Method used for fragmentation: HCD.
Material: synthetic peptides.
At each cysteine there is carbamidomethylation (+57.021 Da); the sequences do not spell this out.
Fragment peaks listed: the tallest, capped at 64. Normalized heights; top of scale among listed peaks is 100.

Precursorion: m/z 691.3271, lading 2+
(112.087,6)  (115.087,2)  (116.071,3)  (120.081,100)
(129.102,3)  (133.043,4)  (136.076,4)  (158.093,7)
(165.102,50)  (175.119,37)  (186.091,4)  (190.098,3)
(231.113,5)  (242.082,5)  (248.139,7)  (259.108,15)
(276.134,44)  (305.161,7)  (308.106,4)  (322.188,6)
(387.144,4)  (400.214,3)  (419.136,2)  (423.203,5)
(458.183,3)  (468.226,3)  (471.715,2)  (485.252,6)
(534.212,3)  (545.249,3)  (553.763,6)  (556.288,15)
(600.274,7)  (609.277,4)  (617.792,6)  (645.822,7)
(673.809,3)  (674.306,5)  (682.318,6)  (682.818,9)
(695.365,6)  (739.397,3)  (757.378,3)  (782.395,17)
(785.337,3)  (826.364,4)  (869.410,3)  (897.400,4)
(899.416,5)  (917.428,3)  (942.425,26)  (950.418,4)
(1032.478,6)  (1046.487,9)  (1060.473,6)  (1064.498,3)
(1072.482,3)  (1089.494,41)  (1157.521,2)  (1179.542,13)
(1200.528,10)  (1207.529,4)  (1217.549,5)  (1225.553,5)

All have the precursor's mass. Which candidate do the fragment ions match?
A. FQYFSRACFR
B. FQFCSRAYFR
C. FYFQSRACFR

Answer: B, FQFCSRAYFR. Match counts for b and y ions: 7 for A, 13 for B and 5 for C.

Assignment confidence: 0.99
Peaks accounted for:
* 175.12 = y1
* 322.19 = y2
* 485.25 = y3
* 556.29 = y4
* 400.21 = y6++
* 553.76 = y8++
* 617.79 = y9++
* 276.13 = b2
* 423.20 = b3
* 826.36 = b6
* 897.40 = b7
* 1060.47 = b8
* 1207.53 = b9
* 158.09 = y1-NH3
* 305.16 = y2-NH3
* 468.23 = y3-NH3
* 695.37 = y5-NH3
* 782.40 = y6-NH3
* 942.43 = y7-NH3
* 471.72 = y7-NH3++
* 1089.49 = y8-NH3
* 545.25 = y8-NH3++
* 1217.55 = y9-NH3
* 609.28 = y9-NH3++
* 259.11 = b2-NH3
* 248.14 = a2
* 869.41 = a7
* 1032.48 = a8
* 1179.54 = a9
* 682.32 = prec-H2O++
* 682.82 = prec-NH3++
* 308.11 = internal-FC
* 112.09 = Imm-R-NH3
* 120.08 = Imm-F
* 133.04 = Imm-C(cam)
* 136.08 = Imm-Y